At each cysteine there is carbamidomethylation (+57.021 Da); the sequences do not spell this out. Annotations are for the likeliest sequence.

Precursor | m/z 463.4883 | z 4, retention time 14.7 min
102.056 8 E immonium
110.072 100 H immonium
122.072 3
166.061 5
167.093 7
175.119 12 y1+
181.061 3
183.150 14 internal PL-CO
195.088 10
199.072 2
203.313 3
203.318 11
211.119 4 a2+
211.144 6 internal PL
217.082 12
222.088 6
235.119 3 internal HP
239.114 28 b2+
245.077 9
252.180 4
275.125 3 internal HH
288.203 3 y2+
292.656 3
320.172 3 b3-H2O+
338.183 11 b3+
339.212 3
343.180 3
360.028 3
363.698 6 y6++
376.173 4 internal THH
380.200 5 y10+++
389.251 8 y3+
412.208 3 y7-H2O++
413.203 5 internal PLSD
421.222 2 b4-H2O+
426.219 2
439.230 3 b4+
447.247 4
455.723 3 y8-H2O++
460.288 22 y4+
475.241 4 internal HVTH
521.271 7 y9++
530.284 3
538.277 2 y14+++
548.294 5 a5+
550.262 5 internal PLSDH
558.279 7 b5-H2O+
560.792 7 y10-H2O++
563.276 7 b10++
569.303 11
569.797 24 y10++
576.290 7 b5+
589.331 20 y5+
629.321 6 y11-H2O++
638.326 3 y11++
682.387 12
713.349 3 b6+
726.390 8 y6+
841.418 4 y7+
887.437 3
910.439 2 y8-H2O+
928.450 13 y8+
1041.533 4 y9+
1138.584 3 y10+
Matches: {"THVTHHPLSDHEATLR": "uncertain", "THVTHHPISDHEATLR": "uncertain"}
Observed mass: 1849.924 Da

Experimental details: The sample is from Homo sapiens. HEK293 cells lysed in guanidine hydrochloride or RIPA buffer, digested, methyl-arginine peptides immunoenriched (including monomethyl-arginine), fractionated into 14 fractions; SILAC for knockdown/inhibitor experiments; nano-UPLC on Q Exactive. Sample conditions: strain: HEK293; material: cells; method: SILAC labelling; fraction: 05. The proteins had been digested by trypsin. Fragmentation used: HCD.